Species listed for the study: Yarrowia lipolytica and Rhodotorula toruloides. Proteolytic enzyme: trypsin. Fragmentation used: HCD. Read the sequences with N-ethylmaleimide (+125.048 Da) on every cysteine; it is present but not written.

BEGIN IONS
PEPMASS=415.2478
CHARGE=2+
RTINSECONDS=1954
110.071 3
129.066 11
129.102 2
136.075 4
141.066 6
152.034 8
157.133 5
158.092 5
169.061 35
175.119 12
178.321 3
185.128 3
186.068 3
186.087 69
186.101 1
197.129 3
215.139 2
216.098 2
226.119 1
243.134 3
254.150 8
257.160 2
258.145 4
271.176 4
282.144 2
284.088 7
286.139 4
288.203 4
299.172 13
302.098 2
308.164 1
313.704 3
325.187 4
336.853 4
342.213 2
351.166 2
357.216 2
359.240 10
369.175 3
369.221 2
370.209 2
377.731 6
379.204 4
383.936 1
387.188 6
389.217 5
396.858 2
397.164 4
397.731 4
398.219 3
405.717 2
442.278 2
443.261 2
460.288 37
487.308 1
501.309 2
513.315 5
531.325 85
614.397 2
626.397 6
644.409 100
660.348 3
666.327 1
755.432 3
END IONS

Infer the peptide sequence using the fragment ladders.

From precursor m/z 415.2478 and charge 2+, the neutral mass comes to 828.481 Da.

From the C-terminus, the y series, with water plus one proton (19.018) as its origin:
y1 175.119: +156.101 = R
y2 288.203: +113.084 = L/I
y3 359.240: +71.037 = A
y4 460.288: +101.048 = T
y5 531.325: +71.037 = A
y6 644.409: +113.084 = L/I
How far from the last y ion to MH+? 185.08 = a gap, perhaps A + N, or G + Q

Reading the b ions from the N-terminus, with a proton (1.007) as the start:
b2 186.087: +185.080 = a gap, perhaps A + N, or G + Q
b3 299.172: +113.085 = L/I
b4 370.209: +71.037 = A

That gives [185.080]LATALR; these steps do not settle the rest. L stands for leucine or isoleucine, which have the same mass.

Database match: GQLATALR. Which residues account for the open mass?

185.080 = GQ (calculated 185.080)
Its calculated mass is 828.482 Da, and the precursor gives 828.481.

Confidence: firm
Ion assignments: 175.119: y_1, 288.203: y_2, 359.240: y_3, 460.288: y_4, 531.325: y_5, 644.409: y_6, 186.087: b_2, 299.172: b_3, 370.209: b_4, 342.213: y_3-NH3, 442.278: y_4-H2O, 443.261: y_4-NH3, 513.315: y_5-H2O, 257.160: y_5-H2O++, 626.397: y_6-H2O, 313.704: y_6-H2O++, 377.731: y_7-H2O++, 169.061: b_2-NH3, 282.144: b_3-NH3, 158.092: a_2, 271.176: a_3, 157.133: internal LA-CO, 185.128: internal LA, 357.216: internal LATA